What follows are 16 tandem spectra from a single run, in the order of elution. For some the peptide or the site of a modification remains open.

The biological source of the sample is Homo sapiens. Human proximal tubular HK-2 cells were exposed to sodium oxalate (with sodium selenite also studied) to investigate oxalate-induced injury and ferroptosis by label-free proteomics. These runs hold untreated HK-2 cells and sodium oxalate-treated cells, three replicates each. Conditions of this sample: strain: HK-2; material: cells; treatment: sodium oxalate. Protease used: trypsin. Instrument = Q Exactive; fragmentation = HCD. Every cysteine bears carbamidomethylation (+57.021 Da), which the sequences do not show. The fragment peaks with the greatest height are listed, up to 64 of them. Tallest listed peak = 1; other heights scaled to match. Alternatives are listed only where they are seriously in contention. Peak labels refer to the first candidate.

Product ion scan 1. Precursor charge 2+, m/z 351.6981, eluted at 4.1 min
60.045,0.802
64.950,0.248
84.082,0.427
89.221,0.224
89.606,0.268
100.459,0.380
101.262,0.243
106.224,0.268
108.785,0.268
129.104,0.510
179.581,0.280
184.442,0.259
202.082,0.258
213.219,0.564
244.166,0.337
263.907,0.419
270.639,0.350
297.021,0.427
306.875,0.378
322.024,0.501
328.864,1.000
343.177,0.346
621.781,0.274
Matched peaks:
60.045: imm S
84.082: imm K-NH3
129.104: y1-H2O
202.082: b3
244.166: y2
343.177: precursor-NH3²⁺
Best hit: GGSEKPK
Confidence in the match: likely, 70%
Alternatives: another sequence or form (unlikely, 30%)
Measured neutral mass: 701.382 Da

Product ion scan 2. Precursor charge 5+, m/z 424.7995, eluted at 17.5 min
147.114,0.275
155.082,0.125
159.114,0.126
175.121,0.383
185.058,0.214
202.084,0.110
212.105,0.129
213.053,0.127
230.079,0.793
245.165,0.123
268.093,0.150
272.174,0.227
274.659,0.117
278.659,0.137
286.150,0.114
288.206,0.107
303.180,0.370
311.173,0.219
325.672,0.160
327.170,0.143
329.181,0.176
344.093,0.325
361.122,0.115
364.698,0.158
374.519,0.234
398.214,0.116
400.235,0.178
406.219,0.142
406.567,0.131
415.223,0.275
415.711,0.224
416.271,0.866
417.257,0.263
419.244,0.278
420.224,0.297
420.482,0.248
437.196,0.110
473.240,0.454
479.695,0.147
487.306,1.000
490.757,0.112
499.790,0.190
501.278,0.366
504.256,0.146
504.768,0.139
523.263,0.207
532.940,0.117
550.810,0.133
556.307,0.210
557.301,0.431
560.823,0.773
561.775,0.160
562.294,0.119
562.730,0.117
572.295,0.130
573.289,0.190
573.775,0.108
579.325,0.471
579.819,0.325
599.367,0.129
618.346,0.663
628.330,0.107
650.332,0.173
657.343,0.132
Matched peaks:
175.121: y1
272.174: y2
278.659: y4²⁺
329.181: y5²⁺
364.698: y6²⁺
406.219: y7-H2O²⁺
415.223: y7²⁺
419.244: y3
479.695: b9-H2O²⁺
556.307: y4
Best hit: ENHGQADHSPSMTATHFPR
Confidence in the match: probable, 90%
Error: +15.1 ppm
Measured neutral mass: 2118.961 Da

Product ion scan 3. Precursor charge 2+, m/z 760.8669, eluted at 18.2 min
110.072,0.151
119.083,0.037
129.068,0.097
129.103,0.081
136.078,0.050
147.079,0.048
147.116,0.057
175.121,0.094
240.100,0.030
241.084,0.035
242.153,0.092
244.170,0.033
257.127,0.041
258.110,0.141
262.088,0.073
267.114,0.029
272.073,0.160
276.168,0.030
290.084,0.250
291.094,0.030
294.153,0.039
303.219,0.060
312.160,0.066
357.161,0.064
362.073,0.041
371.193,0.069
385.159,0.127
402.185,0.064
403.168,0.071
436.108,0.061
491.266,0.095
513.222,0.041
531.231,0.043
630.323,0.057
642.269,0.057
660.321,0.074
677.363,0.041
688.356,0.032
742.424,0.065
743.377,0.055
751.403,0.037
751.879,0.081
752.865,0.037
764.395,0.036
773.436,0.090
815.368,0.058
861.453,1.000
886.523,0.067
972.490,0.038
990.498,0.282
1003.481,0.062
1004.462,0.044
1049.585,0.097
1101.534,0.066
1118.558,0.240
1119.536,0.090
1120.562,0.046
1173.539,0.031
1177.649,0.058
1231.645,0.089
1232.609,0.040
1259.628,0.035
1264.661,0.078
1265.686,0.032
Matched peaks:
175.121: y1
240.100: int. QE-H2O
242.153: int. IQ
258.110: int. QE
262.088: a2
272.073: b2-H2O
276.168: y2
290.084: b2
385.159: b3-H2O
402.185: int. CIQ
403.168: b3
491.266: y4
513.222: b4-H2O
531.231: b4
642.269: b5-H2O
677.363: y6
764.395: y7
861.453: y8
972.490: y9-H2O
990.498: y9
1101.534: y10-NH3
1118.558: y10
1231.645: y11
Best hit: ECIQEPSSVSQTR
Confidence in the match: confident, 99%
Error: +16.8 ppm
Source protein: Utrophin (UTRN, P46939)
Measured neutral mass: 1519.719 Da

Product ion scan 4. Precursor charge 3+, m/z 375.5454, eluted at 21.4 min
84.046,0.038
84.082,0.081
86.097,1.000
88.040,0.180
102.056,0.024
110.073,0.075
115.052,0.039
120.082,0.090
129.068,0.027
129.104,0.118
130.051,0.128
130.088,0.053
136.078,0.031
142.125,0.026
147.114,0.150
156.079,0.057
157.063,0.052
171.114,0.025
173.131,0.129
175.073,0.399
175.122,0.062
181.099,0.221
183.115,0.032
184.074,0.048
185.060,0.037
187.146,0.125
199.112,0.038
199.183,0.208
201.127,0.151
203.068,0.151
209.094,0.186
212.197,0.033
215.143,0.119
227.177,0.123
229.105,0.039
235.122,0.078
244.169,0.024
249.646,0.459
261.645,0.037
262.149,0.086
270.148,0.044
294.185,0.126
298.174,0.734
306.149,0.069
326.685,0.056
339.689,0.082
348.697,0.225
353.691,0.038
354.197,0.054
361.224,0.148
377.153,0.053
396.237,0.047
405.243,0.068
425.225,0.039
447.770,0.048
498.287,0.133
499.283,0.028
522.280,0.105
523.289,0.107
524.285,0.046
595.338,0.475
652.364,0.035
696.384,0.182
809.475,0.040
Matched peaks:
86.097: imm L/I
88.040: a1
110.073: imm H
173.131: int. SL-CO
175.073: a2
175.122: y1
183.115: int. SL-H2O
185.060: b2-H2O
187.146: int. IT-CO
199.183: int. LI-CO
201.127: int. SL
203.068: b2
215.143: int. IT
227.177: int. LI
235.122: int. PH
249.646: y4²⁺
262.149: y2
298.174: y5²⁺
339.689: y6-H2O²⁺
348.697: y6²⁺
361.224: y3
396.237: y7-H2O²⁺
405.243: y7²⁺
498.287: y4
595.338: y5
696.384: y6
809.475: y7
Best hit: DSLITPHVSR
Confidence in the match: confident, 99%
Error: +14.0 ppm
Measured neutral mass: 1123.614 Da

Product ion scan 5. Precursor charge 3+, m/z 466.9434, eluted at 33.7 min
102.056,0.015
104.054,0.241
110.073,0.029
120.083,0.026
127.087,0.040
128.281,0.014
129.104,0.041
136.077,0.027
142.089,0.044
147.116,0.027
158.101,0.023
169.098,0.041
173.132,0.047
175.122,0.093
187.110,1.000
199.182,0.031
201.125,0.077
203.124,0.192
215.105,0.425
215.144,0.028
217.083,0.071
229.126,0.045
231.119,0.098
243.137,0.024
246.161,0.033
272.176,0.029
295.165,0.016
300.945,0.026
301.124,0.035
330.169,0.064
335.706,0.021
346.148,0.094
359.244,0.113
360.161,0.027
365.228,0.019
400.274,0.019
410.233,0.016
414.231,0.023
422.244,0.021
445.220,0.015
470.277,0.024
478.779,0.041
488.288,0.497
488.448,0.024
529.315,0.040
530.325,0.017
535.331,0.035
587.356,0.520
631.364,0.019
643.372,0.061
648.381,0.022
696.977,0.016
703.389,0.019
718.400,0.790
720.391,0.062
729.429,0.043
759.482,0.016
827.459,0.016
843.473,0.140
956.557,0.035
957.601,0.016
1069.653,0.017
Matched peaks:
102.056: imm E
173.132: a2
175.122: y1
187.110: y3²⁺
201.125: b2
272.176: y2
330.169: b3
470.277: y10-NH3²⁺
478.779: y10²⁺
535.331: y11²⁺
643.372: y13²⁺
956.557: y10
1069.653: y11
Best hit: LSELALGAASLTPR
Confidence in the match: likely, 65%
Alternatives: LSLKIEPGTSTPR (unlikely, 10%); another sequence or form (unlikely, 25%)
The fragments do not clearly separate these candidates.
Measured neutral mass: 1397.808 Da

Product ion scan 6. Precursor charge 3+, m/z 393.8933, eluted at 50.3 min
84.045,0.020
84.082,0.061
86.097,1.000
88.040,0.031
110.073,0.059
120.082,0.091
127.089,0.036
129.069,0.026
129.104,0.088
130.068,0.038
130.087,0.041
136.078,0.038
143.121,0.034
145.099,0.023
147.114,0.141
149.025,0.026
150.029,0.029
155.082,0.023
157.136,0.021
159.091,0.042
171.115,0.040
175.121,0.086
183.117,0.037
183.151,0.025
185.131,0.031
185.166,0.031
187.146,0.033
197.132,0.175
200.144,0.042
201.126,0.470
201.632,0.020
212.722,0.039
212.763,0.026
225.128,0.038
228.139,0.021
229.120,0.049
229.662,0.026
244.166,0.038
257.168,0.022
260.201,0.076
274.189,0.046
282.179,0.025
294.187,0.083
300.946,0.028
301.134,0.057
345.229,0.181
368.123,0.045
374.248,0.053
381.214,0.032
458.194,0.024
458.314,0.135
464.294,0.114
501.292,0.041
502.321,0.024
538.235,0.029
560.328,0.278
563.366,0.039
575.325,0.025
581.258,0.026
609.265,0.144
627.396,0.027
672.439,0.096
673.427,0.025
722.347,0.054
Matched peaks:
86.097: imm L/I
88.040: a1
110.073: imm H
175.121: y1
229.662: y4²⁺
257.168: y2-NH3
274.189: y2
345.229: y3
368.123: b3
458.314: y4
538.235: b5
609.265: b6
722.347: b7
Best hit: DDHIGALLAVR
Confidence in the match: confident, 99%
Error: +14.6 ppm
Source protein: Exocyst complex component 3 (EXOC3, O60645)
Measured neutral mass: 1178.658 Da

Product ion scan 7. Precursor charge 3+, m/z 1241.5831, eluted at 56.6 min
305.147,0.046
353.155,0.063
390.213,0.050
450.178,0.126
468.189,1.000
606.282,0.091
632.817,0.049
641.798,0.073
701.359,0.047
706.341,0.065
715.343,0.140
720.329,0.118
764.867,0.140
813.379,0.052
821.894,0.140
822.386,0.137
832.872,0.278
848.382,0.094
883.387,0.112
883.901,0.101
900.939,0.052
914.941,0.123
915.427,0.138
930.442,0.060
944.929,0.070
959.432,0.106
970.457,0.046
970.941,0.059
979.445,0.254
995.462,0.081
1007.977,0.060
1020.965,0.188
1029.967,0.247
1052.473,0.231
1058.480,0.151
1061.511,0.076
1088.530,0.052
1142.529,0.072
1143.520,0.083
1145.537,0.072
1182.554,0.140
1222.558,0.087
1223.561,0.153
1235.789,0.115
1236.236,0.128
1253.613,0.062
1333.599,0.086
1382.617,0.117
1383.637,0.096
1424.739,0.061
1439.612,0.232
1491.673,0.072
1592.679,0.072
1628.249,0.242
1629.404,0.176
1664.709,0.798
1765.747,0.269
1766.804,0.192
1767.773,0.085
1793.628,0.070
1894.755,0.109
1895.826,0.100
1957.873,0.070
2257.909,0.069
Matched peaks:
353.155: b3
390.213: y3
450.178: b4-H2O
468.189: b4
606.282: y5
641.798: b12²⁺
706.341: b13-H2O²⁺
715.343: b13²⁺
720.329: y6
764.867: b14²⁺
813.379: b15-NH3²⁺
821.894: b15²⁺
832.872: y15²⁺
848.382: y7
883.387: y16²⁺
914.941: b16²⁺
959.432: b9
970.457: b17-H2O²⁺
970.941: b17-NH3²⁺
979.445: b17²⁺
995.462: y8
1020.965: b18-H2O²⁺
1029.967: b18²⁺
1052.473: y9
1142.529: b20²⁺
1145.537: b11
1222.558: y11
1382.617: y12
1439.612: y13
1491.673: y26-H2O²⁺
1628.249: y29²⁺
1765.747: b32-H2O²⁺
1957.873: b17
Best hit: HSQDPGTHVVSHFVNWETPQGCGLGFQNSEQSR
Confidence in the match: confident, 99%
Error: +15.0 ppm
Source protein: Nucleolar protein 11 (NOL11, Q9H8H0)
Measured neutral mass: 3721.727 Da

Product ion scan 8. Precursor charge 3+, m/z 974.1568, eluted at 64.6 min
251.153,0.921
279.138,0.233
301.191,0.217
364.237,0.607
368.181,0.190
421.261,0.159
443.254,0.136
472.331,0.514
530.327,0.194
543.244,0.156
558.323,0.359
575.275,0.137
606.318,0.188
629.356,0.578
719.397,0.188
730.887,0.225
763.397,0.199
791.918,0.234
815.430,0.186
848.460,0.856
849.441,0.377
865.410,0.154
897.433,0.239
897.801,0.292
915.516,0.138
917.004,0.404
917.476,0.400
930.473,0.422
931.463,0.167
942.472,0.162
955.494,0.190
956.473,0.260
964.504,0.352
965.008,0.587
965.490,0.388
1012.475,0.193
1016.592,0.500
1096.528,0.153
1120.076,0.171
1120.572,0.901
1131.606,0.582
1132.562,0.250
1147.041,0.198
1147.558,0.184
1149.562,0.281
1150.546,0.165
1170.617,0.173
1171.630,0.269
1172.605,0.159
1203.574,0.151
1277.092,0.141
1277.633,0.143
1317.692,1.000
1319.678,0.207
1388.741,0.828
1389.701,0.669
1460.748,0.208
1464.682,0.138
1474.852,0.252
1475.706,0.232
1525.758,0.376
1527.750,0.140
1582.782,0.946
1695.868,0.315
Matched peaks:
301.191: y3
368.181: b3
575.275: y10²⁺
865.410: y8
1012.475: y9
1096.528: y19²⁺
1147.041: y20²⁺
1203.574: y21²⁺
1464.682: y13
Best hit: MVHFLTHYADKIESVHFSDQFSGPK
Confidence in the match: probable, 90%
Error: +16.1 ppm
Source protein: PAT complex subunit CCDC47 (CCDC47, Q96A33)
Measured neutral mass: 2919.449 Da

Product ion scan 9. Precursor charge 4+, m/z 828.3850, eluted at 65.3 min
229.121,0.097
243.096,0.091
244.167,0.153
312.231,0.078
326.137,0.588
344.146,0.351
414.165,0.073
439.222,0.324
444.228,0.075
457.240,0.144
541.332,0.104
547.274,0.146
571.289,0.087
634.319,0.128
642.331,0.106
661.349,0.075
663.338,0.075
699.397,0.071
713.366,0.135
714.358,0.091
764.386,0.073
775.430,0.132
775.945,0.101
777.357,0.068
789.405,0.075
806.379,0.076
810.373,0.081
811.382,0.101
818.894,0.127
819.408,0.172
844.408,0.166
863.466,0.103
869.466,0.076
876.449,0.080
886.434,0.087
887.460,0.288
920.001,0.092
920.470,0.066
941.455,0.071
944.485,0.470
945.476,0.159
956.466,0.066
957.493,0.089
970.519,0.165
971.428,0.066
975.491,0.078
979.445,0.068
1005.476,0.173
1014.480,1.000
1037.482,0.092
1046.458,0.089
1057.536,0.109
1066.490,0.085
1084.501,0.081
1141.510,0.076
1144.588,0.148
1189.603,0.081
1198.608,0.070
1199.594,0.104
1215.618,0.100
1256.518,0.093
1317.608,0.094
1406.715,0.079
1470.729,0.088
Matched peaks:
229.121: b2
326.137: b3-H2O
344.146: b3
571.289: y5
642.331: y6
713.366: y7
844.408: y8
957.493: y9
Best hit: DLDGTCSLHTTASTLDDDGNYTIMAANPQGR
Confidence in the match: possible, 60%
Alternatives: another sequence or form (possible, 40%)
Measured neutral mass: 3309.511 Da

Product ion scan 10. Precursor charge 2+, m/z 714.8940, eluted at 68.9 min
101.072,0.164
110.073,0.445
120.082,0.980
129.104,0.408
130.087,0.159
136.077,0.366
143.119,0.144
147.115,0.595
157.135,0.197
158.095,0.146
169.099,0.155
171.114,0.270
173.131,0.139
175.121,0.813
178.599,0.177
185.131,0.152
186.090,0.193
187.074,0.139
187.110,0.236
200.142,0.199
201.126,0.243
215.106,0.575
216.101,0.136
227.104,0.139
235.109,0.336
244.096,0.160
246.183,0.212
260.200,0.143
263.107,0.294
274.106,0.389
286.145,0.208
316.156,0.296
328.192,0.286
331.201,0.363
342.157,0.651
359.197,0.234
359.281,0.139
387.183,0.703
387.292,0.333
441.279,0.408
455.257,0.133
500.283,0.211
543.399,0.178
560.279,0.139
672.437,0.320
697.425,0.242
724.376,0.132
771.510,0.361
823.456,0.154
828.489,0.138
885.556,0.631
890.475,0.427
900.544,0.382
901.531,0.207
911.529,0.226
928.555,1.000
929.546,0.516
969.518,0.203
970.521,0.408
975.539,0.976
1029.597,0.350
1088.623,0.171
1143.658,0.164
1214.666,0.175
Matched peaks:
129.104: y1-H2O
130.087: y1-NH3
147.115: y1
187.110: a2
215.106: b2
246.183: y2
286.145: b3
543.399: y5
672.437: y6
771.510: y7
900.544: y8
1029.597: y9
1143.658: y10
1214.666: y11
Best hit: VDANEEVEALIVK
Confidence in the match: confident, 99%
Error: +15.9 ppm
Source protein: Multidrug resistance-associated protein 1 (ABCC1, P33527)
Measured neutral mass: 1427.773 Da

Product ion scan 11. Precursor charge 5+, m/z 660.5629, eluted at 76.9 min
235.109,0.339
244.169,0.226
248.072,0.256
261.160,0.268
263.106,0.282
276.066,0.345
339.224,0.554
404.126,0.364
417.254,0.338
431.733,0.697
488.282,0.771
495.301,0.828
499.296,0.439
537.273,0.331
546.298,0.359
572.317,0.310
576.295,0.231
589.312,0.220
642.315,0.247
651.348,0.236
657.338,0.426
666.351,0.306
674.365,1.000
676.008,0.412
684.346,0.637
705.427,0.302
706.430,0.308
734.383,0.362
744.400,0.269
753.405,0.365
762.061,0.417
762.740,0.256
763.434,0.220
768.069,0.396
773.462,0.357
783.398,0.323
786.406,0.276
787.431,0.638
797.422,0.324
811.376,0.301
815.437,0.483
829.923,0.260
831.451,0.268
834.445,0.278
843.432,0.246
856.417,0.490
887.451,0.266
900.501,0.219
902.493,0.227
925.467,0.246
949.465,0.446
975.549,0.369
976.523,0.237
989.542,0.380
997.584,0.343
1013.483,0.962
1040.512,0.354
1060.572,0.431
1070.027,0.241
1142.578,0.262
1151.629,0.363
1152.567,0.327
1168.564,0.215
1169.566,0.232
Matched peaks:
417.254: y4
431.733: b7²⁺
488.282: b8²⁺
499.296: y9²⁺
546.298: y5
572.317: b10²⁺
657.338: y18³⁺
666.351: b17³⁺
734.383: b19³⁺
768.069: b20³⁺
787.431: y7
900.501: y8
975.549: b8
976.523: y18-H2O²⁺
997.584: y9
1070.027: y19-NH3²⁺
1142.578: b20-H2O²⁺
Best hit: RTPLQHELPAWSERPPTFGTPLLQEAQAK
Confidence in the match: probable, 90%
Error: +15.8 ppm
Source protein: 5'-nucleotidase domain-containing protein 3 (NT5DC3, Q86UY8)
Measured neutral mass: 3297.778 Da

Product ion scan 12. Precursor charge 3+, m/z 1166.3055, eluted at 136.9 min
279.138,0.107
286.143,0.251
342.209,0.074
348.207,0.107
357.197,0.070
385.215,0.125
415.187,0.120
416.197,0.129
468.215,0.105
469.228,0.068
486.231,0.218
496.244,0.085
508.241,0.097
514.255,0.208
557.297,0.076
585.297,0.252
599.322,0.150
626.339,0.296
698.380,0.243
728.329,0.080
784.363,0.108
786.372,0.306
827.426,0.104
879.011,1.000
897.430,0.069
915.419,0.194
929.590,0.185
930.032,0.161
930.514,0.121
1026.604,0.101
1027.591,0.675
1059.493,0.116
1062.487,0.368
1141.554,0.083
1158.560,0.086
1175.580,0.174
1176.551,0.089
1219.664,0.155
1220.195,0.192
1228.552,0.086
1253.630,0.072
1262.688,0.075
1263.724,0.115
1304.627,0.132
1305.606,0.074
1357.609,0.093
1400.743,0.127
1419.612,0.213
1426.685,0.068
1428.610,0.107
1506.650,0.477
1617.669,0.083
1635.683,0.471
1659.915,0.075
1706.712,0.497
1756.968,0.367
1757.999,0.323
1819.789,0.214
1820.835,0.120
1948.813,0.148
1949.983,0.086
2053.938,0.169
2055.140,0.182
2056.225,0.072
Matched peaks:
286.143: b3
385.215: int. PSSI
415.187: b4
468.215: b5-H2O
486.231: b5
557.297: a6
585.297: b6
698.380: b7
879.011: y16²⁺
1027.591: y19²⁺
1059.493: b10
1426.685: b14-NH3
Best hit: VEGEAVICNSPSSIPVTPPGQDHVAVTIQLLLR
Confidence in the match: possible, 60%
Alternatives: another sequence or form (possible, 40%)
Measured neutral mass: 3495.895 Da

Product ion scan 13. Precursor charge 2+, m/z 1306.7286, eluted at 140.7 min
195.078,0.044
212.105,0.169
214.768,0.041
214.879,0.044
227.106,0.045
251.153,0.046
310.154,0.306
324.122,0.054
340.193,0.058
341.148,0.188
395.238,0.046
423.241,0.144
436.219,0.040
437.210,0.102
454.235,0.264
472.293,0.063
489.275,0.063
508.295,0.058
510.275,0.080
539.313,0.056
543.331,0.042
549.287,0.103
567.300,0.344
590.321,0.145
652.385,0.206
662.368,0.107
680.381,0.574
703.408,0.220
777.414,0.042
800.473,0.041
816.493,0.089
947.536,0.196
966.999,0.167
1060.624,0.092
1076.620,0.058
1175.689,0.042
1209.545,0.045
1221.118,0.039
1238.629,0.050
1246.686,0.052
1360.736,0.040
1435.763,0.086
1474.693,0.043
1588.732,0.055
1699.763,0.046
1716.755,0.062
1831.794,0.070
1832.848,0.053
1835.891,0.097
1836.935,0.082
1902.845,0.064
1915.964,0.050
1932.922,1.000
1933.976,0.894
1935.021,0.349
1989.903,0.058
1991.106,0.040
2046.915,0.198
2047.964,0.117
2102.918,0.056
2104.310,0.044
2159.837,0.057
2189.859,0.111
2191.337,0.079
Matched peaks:
310.154: b3
423.241: b4
472.293: y4
510.275: b5
543.331: y5
549.287: b6-H2O
567.300: b6
652.385: a7
662.368: b7-H2O
680.381: b7
800.473: y8
1076.620: y10
1175.689: y11
Best hit: TAHISGLPPSTDFIVYLSGLAPSIR
Confidence in the match: probable, 90%
Error: +15.9 ppm
Source protein: Tenascin (TNC, P24821)
Measured neutral mass: 2611.443 Da

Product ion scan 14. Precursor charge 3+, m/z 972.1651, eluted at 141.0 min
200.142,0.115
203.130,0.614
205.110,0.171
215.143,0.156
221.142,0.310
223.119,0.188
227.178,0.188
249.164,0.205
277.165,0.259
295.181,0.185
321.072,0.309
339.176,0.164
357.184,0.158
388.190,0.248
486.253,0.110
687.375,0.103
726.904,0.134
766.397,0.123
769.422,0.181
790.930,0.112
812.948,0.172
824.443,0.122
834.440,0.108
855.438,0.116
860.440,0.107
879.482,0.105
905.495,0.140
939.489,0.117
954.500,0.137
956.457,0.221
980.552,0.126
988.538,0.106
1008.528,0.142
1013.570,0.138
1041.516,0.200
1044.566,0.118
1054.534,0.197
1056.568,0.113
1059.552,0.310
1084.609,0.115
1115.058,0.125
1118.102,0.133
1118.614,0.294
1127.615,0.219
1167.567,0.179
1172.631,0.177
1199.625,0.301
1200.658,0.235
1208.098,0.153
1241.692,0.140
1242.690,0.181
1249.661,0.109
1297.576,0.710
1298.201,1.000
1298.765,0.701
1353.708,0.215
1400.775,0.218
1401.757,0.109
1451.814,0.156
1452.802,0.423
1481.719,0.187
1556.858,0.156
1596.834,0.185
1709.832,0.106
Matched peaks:
321.072: b2
766.397: y6
879.482: y7
1008.528: y8
1044.566: y18²⁺
1118.102: y19²⁺
1199.625: y20²⁺
Best hit: CCPVYFELRPVVETGVELMSLPYR
Confidence in the match: probable, 90%
Error: +17.4 ppm
Source protein: Chromatin assembly factor 1 subunit B (CHAF1B, Q13112)
Measured neutral mass: 2913.473 Da

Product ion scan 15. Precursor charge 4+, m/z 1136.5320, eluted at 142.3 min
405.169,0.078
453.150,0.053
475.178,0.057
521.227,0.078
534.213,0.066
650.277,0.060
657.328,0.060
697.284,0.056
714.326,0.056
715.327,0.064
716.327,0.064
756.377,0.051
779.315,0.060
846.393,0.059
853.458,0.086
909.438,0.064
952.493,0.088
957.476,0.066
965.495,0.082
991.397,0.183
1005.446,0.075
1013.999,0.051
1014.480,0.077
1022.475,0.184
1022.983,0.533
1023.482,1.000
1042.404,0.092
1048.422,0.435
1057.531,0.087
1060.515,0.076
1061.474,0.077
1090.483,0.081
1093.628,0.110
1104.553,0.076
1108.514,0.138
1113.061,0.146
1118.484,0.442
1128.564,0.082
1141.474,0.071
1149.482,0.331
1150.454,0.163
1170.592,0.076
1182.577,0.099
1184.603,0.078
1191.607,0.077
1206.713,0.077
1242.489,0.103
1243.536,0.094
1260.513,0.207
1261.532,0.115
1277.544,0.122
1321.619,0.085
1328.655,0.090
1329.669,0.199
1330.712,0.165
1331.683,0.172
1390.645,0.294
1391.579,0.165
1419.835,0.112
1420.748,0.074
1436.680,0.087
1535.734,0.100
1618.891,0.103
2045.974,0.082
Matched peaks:
405.169: b3
521.227: y5
534.213: b4
650.277: y6
697.284: b5
779.315: y7
991.397: y9
1042.404: b8
1048.422: y10
1141.474: b9
1149.482: y11
1260.513: y12-NH3
1277.544: y12
Best hit: MICEYSEEVTPIAVEMTQHLAMTFNQVIQTGPDEEGSDDK
Confidence in the match: possible, 60%
Alternatives: another sequence or form (possible, 40%)
Measured neutral mass: 4542.099 Da

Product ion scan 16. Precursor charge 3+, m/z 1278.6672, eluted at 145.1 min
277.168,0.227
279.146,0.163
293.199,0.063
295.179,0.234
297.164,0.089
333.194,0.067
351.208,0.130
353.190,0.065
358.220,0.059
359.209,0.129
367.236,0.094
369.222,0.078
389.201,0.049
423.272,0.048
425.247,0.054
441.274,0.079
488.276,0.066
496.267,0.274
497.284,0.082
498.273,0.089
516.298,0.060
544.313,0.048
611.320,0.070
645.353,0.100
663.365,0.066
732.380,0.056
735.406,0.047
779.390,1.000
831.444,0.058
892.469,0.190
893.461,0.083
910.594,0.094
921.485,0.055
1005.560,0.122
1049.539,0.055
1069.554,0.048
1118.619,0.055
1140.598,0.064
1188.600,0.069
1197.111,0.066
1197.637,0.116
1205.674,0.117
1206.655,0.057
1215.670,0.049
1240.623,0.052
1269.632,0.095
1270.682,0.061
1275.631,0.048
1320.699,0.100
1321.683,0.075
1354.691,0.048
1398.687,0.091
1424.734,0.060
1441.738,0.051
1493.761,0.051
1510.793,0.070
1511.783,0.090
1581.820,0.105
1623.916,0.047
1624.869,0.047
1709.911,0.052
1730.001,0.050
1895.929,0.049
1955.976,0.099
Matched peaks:
359.209: y3
496.267: y4
498.273: b5-H2O
645.353: b6-H2O
663.365: b6
732.380: b7-H2O
779.390: y7
831.444: b8-H2O
892.469: y8
1005.560: y9
1049.539: y18²⁺
1118.619: y10
1188.600: y21-NH3²⁺
1197.111: y21²⁺
1205.674: y11
1240.623: y22²⁺
1320.699: y12
1354.691: b12
1441.738: b13
1581.820: y14
1895.929: y16
Best hit: FGTPLFSVYDNLSPVVTTWQNFDSLLIPADHPSR
Confidence in the match: probable, 90%
Error: +18.2 ppm
Source protein: Phenylalanine--tRNA ligase, mitochondrial (FARS2, O95363)
Measured neutral mass: 3832.980 Da